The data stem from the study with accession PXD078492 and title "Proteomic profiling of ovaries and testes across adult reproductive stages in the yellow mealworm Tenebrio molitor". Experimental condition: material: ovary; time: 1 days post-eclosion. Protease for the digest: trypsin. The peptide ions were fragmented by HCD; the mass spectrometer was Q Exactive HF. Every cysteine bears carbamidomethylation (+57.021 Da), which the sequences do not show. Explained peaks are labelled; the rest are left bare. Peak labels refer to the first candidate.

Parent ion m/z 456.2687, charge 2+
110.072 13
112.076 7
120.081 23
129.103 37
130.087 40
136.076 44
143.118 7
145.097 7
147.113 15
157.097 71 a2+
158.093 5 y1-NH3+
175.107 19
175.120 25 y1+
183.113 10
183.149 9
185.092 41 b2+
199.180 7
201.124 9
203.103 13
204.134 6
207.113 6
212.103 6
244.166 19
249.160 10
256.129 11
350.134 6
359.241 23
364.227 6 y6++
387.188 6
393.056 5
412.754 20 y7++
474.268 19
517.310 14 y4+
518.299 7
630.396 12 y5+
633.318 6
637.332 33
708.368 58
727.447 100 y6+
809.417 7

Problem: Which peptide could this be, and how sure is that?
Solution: SPPIQTIR
Confidence: almost certain, 99%
Lower-ranked matches: none